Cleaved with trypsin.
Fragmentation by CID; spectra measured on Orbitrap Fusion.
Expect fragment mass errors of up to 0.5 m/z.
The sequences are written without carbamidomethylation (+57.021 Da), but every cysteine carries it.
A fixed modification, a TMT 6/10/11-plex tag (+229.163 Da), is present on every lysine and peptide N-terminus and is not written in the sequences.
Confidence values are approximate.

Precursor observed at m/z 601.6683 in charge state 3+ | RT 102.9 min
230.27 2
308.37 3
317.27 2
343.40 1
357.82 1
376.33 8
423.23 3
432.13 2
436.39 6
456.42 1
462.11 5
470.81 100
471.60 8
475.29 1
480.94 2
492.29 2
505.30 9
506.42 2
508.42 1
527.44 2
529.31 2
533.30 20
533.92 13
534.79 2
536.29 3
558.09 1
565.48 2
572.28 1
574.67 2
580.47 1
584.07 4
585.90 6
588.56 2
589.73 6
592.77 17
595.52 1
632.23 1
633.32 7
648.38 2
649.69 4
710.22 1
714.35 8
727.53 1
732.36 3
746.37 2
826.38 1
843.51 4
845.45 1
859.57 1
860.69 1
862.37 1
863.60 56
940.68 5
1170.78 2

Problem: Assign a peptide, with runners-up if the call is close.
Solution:
1. QWSTMPPLQEK | 99%

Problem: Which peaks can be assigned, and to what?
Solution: 376.33 = y1; 423.23 = b5-18^2; 432.13 = b5^2; 470.81 = y6^2; 480.94 = b6^2; 505.30 = y2; 506.42 = y2 iso1; 529.31 = b7^2; 536.29 = y7^2; 585.90 = b8^2; 633.32 = y3; 732.36 = b4; 746.37 = y4; 843.51 = y5; 863.60 = b5; 940.68 = y6

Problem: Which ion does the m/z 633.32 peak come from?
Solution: The ion y3 accounts for m/z 633.32: the last 3 residues (QEK), charge 1+.

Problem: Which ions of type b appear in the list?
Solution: b4, b5, b6, b7 and b8.

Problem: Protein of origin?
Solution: Flavo-diiron protein FprA1 (PAPYR_9607, A0ABQ8U812), residues 247 to 257.

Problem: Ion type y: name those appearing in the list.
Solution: y1, y2, y3, y4, y5, y6 and y7.